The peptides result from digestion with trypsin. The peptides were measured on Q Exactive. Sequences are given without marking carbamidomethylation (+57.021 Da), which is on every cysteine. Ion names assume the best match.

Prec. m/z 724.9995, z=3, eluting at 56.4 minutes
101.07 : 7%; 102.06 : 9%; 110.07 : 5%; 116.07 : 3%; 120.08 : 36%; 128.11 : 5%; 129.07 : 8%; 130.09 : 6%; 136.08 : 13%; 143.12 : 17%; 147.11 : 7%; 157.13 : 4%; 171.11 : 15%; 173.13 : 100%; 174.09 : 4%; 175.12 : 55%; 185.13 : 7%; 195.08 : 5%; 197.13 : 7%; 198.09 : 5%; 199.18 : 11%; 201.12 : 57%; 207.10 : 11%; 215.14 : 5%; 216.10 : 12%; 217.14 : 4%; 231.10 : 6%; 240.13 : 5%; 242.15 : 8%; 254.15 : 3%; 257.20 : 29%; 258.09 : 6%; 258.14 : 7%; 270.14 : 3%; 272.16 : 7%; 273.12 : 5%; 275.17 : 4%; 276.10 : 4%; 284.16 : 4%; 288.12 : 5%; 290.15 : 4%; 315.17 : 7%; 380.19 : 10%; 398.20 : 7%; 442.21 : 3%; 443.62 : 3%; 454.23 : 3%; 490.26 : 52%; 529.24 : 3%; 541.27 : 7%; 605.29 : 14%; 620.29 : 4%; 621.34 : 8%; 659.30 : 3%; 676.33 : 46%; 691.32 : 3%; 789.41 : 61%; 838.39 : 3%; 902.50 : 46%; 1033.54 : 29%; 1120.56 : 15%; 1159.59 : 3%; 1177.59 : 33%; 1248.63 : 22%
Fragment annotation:
| m/z | ion |
|---|---|
| 120.08 | F immonium |
| 143.12 | a2 |
| 171.11 | b2 |
| 102.06 | E immonium |
| 242.15 | b3 |
| 147.11 | y1 |
| 258.14 | y2-NH3 |
| 101.07 | Q immonium |
| 130.09 | y1-NH3 |
| 275.17 | y2 |
| 620.29 | y5 |
| 691.32 | y6 |
| 838.39 | y7 |
Peptide call: AVAVETEEFAQCFATEDQK
Estimated confidence: strong
Formula: C93H141N23O35S
Calculated mass: 2171.9681 Da
Mass error: +3.9 ppm
Explained intensity: 14%
Bonds covered: 7 of 18
Neutral mass: 2171.977 Da
Likely interfering peptide: SLAGSMLIADTVDR, 2+, precursor 724.88. Ions: y1 175.12, b2 201.12, b3 272.16, y2 290.15, y4 490.26, y5 605.29, y6 676.33, y7 789.41, y8 902.50, y9 1033.54, y10 1120.56, y11 1177.59, y12 1248.63